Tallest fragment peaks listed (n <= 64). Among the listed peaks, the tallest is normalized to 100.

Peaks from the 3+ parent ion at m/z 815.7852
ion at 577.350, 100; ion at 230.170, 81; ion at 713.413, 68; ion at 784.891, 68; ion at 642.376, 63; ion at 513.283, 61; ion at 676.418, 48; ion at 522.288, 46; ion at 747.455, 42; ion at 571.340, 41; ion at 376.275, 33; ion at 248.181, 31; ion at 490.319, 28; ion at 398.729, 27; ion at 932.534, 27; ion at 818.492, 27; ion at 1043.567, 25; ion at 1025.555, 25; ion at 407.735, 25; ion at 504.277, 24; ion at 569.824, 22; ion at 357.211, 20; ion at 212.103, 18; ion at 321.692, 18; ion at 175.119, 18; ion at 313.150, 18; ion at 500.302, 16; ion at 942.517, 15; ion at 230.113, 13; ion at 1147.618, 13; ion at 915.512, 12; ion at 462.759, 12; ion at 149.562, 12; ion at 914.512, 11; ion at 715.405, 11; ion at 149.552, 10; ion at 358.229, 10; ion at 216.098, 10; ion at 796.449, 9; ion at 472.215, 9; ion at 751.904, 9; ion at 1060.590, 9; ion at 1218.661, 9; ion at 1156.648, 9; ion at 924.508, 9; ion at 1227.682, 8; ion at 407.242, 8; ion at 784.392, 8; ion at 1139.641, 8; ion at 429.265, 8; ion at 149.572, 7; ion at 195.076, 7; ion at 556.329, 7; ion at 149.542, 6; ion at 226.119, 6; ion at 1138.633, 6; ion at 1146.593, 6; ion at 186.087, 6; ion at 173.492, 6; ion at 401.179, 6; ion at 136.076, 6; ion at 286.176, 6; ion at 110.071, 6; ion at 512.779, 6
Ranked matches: {"[TMT6plex]-QAAAAATQTIAASQNAAVSNK[TMT6plex]": "99%"}
Mods: a TMT 6/10/11-plex tag on the N-terminus and a TMT 6/10/11-plex tag on K21 | Theoretical neutral mass: 2444.3389 Da | Bond coverage: 19 of 20 | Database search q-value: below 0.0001 | Precursor neutral mass: 2444.334 Da
Fragment annotation:
ion at 577.350, 100 [y3]; ion at 230.170, 81 [whole tag]; ion at 713.413, 68 [b6]; ion at 784.891, 68 [unknown]; ion at 642.376, 63 [b5]; ion at 513.283, 61 [unknown]; ion at 676.418, 48 [y4]; ion at 522.288, 46 [y8-NH3^2]; ion at 747.455, 42 [y5]; ion at 571.340, 41 [b4]; ion at 376.275, 33 [y1]; ion at 248.181, 31 [unknown]; ion at 490.319, 28 [y2]; ion at 398.729, 27 [unknown]; ion at 932.534, 27 [y7]; ion at 818.492, 27 [y6]; ion at 1043.567, 25 [b9]; ion at 1025.555, 25 [b9-H2O]; ion at 407.735, 25 [unknown]; ion at 504.277, 24 [unknown]; ion at 569.824, 22 [unknown]; ion at 357.211, 20 [int(TIAA)]; ion at 212.103, 18 [int(TQ-H2O)]; ion at 321.692, 18 [unknown]; ion at 175.119, 18 [unknown]; ion at 313.150, 18 [unknown]; ion at 500.302, 16 [b3]; ion at 942.517, 15 [b8]; ion at 230.113, 13 [int(TQ)]; ion at 1147.618, 13 [y9]; ion at 915.512, 12 [y7-NH3]; ion at 462.759, 12 [unknown]; ion at 149.562, 12 [unknown]; ion at 914.512, 11 [unknown]; ion at 715.405, 11 [unknown]; ion at 149.552, 10 [unknown]; ion at 358.229, 10 [b1]; ion at 216.098, 10 [int(SQ)]; ion at 796.449, 9 [b7-H2O]; ion at 472.215, 9 [unknown]; ion at 751.904, 9 [unknown]; ion at 1060.590, 9 [y8]; ion at 1218.661, 9 [y10]; ion at 1156.648, 9 [b10]; ion at 924.508, 9 [b8-H2O]; ion at 1227.682, 8 [b11]; ion at 407.242, 8 [unknown]; ion at 784.392, 8 [unknown]; ion at 1139.641, 8 [b10-H2O M+1]; ion at 429.265, 8 [b2]; ion at 149.572, 7 [unknown]; ion at 195.076, 7 [unknown]; ion at 556.329, 7 [unknown]; ion at 149.542, 6 [unknown]; ion at 226.119, 6 [unknown]; ion at 1138.633, 6 [b10-H2O]; ion at 1146.593, 6 [unknown]; ion at 186.087, 6 [int(NA)]; ion at 173.492, 6 [unknown]; ion at 401.179, 6 [int(ASQN)]; ion at 136.076, 6 [unknown]; ion at 286.176, 6 [int(TIA)]; ion at 110.071, 6 [unknown]; ion at 512.779, 6 [unknown]

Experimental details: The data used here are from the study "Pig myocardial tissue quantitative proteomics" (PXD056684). The sample comes from Sus scrofa domesticus. Sample conditions: strain: Large White; material: myocardial tissue. enzyme=trypsin. Instrument = Orbitrap Fusion; fragmentation = HCD.